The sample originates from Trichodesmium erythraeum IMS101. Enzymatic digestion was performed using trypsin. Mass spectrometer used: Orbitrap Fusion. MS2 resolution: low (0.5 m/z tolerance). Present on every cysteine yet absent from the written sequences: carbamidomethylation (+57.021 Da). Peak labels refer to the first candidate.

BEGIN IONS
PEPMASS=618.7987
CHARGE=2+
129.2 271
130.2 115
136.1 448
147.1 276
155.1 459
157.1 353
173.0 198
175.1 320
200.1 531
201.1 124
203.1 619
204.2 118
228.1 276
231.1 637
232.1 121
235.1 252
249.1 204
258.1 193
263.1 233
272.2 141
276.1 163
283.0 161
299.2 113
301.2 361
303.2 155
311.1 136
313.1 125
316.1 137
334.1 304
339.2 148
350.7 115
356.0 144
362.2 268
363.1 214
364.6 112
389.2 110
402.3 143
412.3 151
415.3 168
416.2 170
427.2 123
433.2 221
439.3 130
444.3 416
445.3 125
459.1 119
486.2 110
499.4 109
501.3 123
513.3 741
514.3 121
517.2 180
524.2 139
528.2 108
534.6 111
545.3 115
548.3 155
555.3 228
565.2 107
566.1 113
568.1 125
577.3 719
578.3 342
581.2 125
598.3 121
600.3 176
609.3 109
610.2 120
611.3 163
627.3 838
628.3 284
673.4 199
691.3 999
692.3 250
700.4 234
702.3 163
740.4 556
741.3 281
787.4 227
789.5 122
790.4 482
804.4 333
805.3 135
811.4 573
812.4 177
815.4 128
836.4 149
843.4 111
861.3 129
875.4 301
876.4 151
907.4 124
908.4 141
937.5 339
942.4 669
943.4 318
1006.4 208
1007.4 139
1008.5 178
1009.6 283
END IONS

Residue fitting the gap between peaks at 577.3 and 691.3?
Spacing 114.0 -> asparagine (N), residue mass 114.0.

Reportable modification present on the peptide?
Modified: yes (oxidation on M10).

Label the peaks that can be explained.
[(157.1, "y1-18"), (175.1, "y1"), (203.1, "a2"), (231.1, "b2"), (334.1, "a3"), (362.2, "b3"), (433.2, "b4"), (528.2, "b5-18"), (577.3, "y5"), (578.3, "y5 isotope"), (691.3, "y6"), (692.3, "y6 isotope"), (787.4, "y7-17"), (804.4, "y7"), (805.3, "y7 isotope"), (875.4, "y8"), (876.4, "y8 isotope"), (1006.4, "y9"), (1007.4, "y9 isotope")]

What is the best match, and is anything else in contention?
- VMMAINPSAM(+15.99)R	secure

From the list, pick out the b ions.
b2, b3 and b4.

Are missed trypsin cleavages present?
It has none.

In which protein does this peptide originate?
Sulfate adenylyltransferase (sat, Q111K4), residues 257 to 267.

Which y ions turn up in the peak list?
y1, y5, y6, y7, y8 and y9.